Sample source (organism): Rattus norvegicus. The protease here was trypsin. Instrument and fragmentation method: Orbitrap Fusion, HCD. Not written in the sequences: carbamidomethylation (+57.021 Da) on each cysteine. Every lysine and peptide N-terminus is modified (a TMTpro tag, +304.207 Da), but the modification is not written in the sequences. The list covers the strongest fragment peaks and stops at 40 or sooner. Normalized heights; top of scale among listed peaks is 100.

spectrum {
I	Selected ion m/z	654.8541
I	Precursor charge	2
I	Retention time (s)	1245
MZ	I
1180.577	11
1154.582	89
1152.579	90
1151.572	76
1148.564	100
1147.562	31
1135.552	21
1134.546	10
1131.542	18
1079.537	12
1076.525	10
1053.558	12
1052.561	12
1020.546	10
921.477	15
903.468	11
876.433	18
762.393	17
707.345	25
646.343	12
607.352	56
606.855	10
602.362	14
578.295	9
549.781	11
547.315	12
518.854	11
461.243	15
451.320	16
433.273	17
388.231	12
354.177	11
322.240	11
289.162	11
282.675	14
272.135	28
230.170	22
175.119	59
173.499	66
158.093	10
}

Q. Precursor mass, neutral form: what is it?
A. Mass (neutral) 1307.694 Da, computed as (m/z − 1.00728) × 2.

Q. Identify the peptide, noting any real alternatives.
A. QNCLTVNR [0.99]

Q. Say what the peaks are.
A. 175.119 y1+ | 289.162 y2+ | 388.231 y3+ | 602.362 y5+ | 762.393 y6+ | 876.433 y7+ | 433.273 b1+ | 547.315 b2+ | 707.345 b3+ | 921.477 b5+ | 1020.546 b6+ | 158.093 y1-NH3+ | 272.135 y2-NH3+ | 903.468 b5-H2O+ | 646.343 parent-NH3++

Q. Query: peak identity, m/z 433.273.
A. mz=433.273; ion=b1+; description=the first residue (Q), charge 1+